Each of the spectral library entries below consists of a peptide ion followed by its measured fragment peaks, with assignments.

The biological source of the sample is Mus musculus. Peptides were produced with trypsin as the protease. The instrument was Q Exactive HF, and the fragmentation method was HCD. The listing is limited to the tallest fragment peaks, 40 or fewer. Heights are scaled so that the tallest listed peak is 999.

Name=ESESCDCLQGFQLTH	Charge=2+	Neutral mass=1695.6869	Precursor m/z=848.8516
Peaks
230.113|999
702.356|852 [y6]
199.071|722 [b2-H2O]
156.077|584 [y1]
102.055|523 [a1]
257.124|499 [y2]
328.114|493 [b3-H2O]
217.082|457 [b2]
1161.539|429 [y10]
216.342|420
813.393|401 [y7-NH3]
943.500|380 [y8]
1264.541|308 [y11]
370.209|302 [y3]
110.072|293 [H immonium]
173.038|262
481.243|260 [y4-NH3]
189.087|238 [a2]
415.146|227 [b4-H2O]
181.061|227
498.268|226 [y4]
310.103|220
216.315|216
1351.575|206 [y12]
957.784|200
171.076|193
611.342|192
397.135|191
1265.567|186
500.144|186
830.413|181 [y7]
1046.499|179 [y9]
129.102|178
333.154|167 [internal QGF]
301.312|157
159.092|151
120.081|148 [F immonium]
958.038|145
645.342|141 [y5]
147.113|137
Estimated confidence: firm

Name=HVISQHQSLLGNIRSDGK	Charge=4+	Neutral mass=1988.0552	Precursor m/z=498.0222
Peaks
110.072|999 [H immonium]
433.750|424
209.140|413 [a2]
204.134|405 [y2]
129.102|396 [y1-H2O]
237.135|360 [b2]
101.071|335 [Q immonium]
147.113|315 [y1]
866.490|293
130.087|220 [y1-NH3]
129.066|214
433.250|211
846.443|200 [y8]
865.488|192
136.076|182
173.129|180 [internal IS-CO]
480.267|172 [y9^2]
459.232|156 [b8^2]
779.462|156
547.296|155
565.311|153 [b5]
848.453|147
580.326|146 [y11^2]
415.717|144 [b7^2]
201.124|138 [internal IS]
488.776|136
959.525|134 [y9]
778.458|125
216.851|124
360.200|119
493.762|117 [prec-NH3^4]
216.098|114 [internal SQ]
351.688|109 [b6^2]
643.318|101
216.873|100
216.694|98
635.841|96 [y12-NH3^2]
956.515|92
200.139|92
585.318|91
Estimated confidence: firm

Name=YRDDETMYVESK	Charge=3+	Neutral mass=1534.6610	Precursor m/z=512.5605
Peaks
136.076|999 [Y immonium]
625.318|795 [y5]
612.820|762
234.145|674 [y2]
104.053|573 [M immonium]
679.268|570 [b5]
780.317|525 [b6]
129.102|481 [y1-H2O]
462.256|466 [y4]
147.113|442 [y1]
550.226|422 [b4]
762.304|372 [b6-H2O]
345.177|358 [y3-H2O]
216.445|353
363.187|323 [y3]
310.176|306
235.145|262 [internal YV-CO]
756.358|232 [y6]
130.086|231 [y1-NH3]
102.055|195 [E immonium]
911.354|173 [b7]
736.289|159
263.139|156 [internal YV]
752.321|137 [a6]
110.071|120
644.303|119
414.211|113
267.116|112 [internal MY-CO]
811.422|111
883.357|110 [a7]
763.297|110
407.208|107
406.709|107
216.419|104
295.112|101 [internal MY]
812.409|101
533.302|100
409.178|99
651.273|95 [a5]
301.342|93
Estimated confidence: firm